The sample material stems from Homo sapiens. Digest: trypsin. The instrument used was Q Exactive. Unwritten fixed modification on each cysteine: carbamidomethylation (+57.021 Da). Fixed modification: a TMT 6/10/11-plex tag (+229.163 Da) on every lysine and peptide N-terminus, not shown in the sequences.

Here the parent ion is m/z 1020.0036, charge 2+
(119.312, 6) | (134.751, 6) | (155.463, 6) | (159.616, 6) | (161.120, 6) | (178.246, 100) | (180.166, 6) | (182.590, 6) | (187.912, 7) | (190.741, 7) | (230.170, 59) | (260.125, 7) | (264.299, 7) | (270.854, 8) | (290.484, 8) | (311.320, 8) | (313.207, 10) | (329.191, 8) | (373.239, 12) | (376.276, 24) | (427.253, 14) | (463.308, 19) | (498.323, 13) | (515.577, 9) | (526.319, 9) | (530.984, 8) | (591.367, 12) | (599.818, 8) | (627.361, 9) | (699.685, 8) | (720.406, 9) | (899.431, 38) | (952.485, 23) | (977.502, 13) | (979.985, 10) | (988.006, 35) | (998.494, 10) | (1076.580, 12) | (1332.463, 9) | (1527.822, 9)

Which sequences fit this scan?
M(+15.99)NVEEDVQEEQSK, probability 99%

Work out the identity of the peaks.
230.170,whole tag
376.276,y1
427.253,b2-CH4SO
463.308,y2
526.319,b3-CH4SO
591.367,y3
720.406,y4
899.431,b6-CH4SO
977.502,y6
988.006,precursor-CH4SO++
998.494,b7-CH4SO
1076.580,y7

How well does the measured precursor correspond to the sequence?
Calculated m/z 1020.0038 implies an error of -0.2 ppm.

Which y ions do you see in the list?
y1, y2, y3, y4, y6 and y7.